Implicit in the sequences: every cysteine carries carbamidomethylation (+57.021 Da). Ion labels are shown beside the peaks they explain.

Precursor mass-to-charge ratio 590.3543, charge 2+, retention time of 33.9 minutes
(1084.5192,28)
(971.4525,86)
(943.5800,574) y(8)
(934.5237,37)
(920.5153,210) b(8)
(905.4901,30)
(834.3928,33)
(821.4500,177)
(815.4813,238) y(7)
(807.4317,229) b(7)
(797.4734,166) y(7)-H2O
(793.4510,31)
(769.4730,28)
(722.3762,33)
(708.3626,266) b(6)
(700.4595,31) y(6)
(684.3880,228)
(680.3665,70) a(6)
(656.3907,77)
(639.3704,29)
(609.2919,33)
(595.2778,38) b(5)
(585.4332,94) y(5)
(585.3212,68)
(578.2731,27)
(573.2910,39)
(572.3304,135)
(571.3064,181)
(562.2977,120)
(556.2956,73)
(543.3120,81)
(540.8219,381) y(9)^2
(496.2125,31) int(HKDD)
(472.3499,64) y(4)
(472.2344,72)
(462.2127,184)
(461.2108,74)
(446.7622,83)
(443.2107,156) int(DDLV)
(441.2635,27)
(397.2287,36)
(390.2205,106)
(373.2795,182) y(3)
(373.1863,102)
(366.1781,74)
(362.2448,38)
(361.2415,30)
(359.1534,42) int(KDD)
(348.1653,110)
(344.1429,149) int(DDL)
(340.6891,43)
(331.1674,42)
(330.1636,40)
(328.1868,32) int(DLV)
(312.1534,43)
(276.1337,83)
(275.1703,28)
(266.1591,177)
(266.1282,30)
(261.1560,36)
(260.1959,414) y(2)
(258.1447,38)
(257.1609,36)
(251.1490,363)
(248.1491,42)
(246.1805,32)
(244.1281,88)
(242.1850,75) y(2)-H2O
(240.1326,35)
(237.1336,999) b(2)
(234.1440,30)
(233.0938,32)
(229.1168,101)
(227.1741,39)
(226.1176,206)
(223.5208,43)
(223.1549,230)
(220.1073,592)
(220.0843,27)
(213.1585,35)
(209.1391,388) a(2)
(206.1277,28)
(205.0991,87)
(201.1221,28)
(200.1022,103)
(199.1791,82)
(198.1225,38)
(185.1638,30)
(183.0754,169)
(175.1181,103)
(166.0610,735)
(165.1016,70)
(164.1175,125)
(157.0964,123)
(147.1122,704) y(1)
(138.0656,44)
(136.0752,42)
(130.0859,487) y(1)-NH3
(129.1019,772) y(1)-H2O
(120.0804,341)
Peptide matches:
- VHKDDLVLLK, confident
Modifications: none
Calculated monoisotopic mass: 1178.7023 Da
Mass error: -7.0 ppm
Intensity explained: 49%
Cleavages seen: 9 of 9
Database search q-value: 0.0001
Protein match: Syntaxin-17 (Stx17, Q9D0I4)
Location: 79-88
Organism: Mus musculus
Precursor neutral mass: 1178.694 Da
Order taken from the database: none

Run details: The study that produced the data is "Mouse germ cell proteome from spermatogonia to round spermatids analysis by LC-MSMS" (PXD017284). Sample origin: Mus musculus. Sample details: material: male germ cells; fraction: fraction 3. Enzymatic digestion was performed using trypsin. The fragmentation method was HCD, and the measurements were made on Q Exactive HF.